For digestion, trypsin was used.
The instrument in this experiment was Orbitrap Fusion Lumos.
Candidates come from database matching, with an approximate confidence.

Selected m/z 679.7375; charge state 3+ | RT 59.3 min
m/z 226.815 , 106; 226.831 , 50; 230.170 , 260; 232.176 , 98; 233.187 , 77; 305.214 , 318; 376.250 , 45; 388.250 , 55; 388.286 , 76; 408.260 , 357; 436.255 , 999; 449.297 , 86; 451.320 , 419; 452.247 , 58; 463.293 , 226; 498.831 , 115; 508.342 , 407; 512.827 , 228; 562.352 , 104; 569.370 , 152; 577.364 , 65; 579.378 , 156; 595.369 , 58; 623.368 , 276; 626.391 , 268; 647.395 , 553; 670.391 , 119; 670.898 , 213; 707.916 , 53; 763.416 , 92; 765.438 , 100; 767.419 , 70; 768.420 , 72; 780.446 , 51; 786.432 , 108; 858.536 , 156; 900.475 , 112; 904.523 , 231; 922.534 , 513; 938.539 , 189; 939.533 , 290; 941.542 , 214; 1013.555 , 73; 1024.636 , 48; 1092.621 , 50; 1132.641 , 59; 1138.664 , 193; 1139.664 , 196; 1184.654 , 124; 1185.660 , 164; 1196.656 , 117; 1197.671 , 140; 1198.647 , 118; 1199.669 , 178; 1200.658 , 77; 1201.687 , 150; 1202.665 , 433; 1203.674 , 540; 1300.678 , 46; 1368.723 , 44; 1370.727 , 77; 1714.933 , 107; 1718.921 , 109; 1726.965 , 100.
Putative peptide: (+304.21)-K(+304.21)GMVLNYN(+0.98)GK(+304.21), probability 0.99
Modified residues: a TMTpro tag on the N-terminus, a TMTpro tag on K1, deamidation on N8 and a TMTpro tag on K10
Calculated monoisotopic mass: 2036.1910 Da
Precursor mass error: -0.2 ppm
Intensity explained: 25%
Bonds covered: 8 of 9
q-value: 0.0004
Residues the ladder does not order: G2-M3
What each peak is:
y1	451.320
y2	508.342
y3	623.368
y4	786.432
y5	900.475
y6	1013.555
y9	1300.678
b3^2	463.293
b4^2	512.827
b5^2	569.370
b6^2	626.391
b7^2	707.916
b8^2	765.438
y4-18	768.420
intact tag	305.214